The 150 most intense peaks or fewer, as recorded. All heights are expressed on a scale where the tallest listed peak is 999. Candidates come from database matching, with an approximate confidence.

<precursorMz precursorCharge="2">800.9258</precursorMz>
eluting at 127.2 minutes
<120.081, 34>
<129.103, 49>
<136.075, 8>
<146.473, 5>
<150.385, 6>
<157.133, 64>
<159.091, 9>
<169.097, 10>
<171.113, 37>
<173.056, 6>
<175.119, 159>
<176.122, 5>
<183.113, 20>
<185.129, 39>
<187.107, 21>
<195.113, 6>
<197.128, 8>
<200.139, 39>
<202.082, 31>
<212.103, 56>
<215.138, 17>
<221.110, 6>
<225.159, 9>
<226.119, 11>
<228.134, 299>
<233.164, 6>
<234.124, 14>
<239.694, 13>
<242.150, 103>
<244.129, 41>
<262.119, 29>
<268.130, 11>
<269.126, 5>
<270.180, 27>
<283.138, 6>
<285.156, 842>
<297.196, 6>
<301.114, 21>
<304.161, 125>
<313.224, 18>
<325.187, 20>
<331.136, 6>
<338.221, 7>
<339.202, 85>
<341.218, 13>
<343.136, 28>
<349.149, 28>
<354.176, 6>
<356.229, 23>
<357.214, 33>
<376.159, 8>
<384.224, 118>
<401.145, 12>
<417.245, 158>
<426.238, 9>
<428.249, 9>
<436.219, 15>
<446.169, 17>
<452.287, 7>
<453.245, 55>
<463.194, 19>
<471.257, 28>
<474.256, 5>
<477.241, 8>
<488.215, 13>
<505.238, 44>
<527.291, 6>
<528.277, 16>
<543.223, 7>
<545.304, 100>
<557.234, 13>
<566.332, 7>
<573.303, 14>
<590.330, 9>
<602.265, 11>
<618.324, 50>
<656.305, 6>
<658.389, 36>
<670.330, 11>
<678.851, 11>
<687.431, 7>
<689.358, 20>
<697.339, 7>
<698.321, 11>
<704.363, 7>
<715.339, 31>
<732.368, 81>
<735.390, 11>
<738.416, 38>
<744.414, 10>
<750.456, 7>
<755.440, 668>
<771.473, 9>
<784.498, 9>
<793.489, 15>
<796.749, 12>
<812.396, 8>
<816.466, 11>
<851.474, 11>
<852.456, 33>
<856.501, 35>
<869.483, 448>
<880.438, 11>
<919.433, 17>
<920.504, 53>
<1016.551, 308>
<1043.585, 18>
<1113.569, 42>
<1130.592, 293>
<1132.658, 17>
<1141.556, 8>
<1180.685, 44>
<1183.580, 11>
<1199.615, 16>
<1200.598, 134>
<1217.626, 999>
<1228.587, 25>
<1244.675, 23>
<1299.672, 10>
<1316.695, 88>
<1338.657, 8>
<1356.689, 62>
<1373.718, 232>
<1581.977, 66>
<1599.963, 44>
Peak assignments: y1 +R (175.119) | y2 +E (304.161) | y3 +I (417.245) | y4 +Q (545.304) | y5 +L (658.389) | y6 +P (755.440) | y7 +N (869.483) | y8 +F (1016.551) | y9 +N (1130.592) | y10 +S (1217.626) | y11 +V (1316.695) | y12 +G (1373.718) | b2 +(carb)-AI (228.134) | b3 +G (285.156) | b4 +V (384.224) | b5 +S (471.257) | b7 +NF (732.368) | y4-H2O (527.291) | y4-NH3 (528.277) | y6-NH3 (738.416) | y7-H2O (851.474) | y7-NH3 (852.456) | y7-H2O 2+ (426.238) | y9-NH3 (1113.569) | y10-H2O (1199.615) | y10-NH3 (1200.598) | y11-NH3 (1299.672) | y12-NH3 (1356.689) | y12-NH3 2+ (678.851) | y13-NH3 2+ (735.390) | b5-H2O (453.245) | b7-NH3 (715.339) | a2 (200.139) | a4 (356.229) | internal-VS-H2O (169.097) | internal-IG (171.113) | internal-VS (187.107) | internal-SN (202.082) | internal-NP (212.103) | internal-GVS-H2O (226.119) | internal-NF-CO (234.124) | internal-LQ (242.150) | internal-GVS (244.129) | internal-NF (262.119) | internal-IGV (270.180) | internal-NPL (325.187) | internal-PLQ (339.202) | internal-SNF (349.149) | internal-IGVS (357.214) | internal-NFN (376.159) | internal-PLQI (452.287) | internal-SNFN (463.194) | Imm-F (120.081) | y1 isotope (176.122)
Proposed peptides:
1) (carb)-AIGVSNFNPLQIER [fairly confident, 85%]
Mods: carbamylation on the N-terminus
Share of listed intensity explained: 84%
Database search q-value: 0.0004
Measured neutral mass: 1599.837 Da
Order not shown by the fragments: A1-I2

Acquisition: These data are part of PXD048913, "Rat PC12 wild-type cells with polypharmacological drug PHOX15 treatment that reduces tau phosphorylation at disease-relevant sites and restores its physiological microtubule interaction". The biological source of the sample is Rattus norvegicus. Protein cleavage by trypsin. Instrument | Q Exactive.